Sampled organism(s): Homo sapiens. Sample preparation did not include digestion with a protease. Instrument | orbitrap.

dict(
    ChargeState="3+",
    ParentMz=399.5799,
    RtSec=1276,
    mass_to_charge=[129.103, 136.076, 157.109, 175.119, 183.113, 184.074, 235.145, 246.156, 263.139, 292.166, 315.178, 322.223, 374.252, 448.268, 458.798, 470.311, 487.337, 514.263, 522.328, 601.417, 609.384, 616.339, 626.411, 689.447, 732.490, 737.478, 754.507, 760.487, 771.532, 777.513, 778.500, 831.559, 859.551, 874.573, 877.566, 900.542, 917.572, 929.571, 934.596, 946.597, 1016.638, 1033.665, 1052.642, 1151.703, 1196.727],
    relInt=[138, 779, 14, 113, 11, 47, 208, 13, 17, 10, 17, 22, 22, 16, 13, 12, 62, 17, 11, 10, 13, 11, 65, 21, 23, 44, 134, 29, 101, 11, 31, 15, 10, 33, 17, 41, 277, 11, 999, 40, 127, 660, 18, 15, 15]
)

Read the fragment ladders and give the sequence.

From precursor m/z 399.5799 and charge 3+, the neutral mass comes to 1195.718 Da.

The y series is read from the C-terminus and starts from water plus a proton (19.018):
y1 175.119: +156.101 = R
y2 246.156: +71.037 = A
y3 374.252: +128.096 = K
y4 487.337: +113.085 = L/I
y6 771.532: +284.195 = a gap that could be K + R
y7 934.596: +163.064 = Y
y8 1033.665: +99.069 = V
Gap between the last y ion and the whole peptide (MH+): 163.06 = Y

Partial sequence: YVY[284.195]LKAR. Leu and Ile weigh the same, so both are written L.

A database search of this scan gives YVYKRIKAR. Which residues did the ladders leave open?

KR weighs 284.196, for the gap of 284.195.
Whole peptide: calculated 1195.719 Da, measured 1195.718.

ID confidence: very high
Identified fragments: immonium Y 136.076, y1-H2O+ 157.109, y1+ 175.119, a2+ 235.145, y2+ 246.156, b2+ 263.139, internal YK 292.166, y5++ 322.223, y3+ 374.252, internal YKR 448.268, y4-NH3+ 470.311, y4+ 487.337, y5-NH3+ 626.411, y6-NH3+ 754.507, y6+ 771.532, y7-NH3+ 917.572, y7+ 934.596, y8-NH3+ 1016.638, y8+ 1033.665, prec+ 1196.727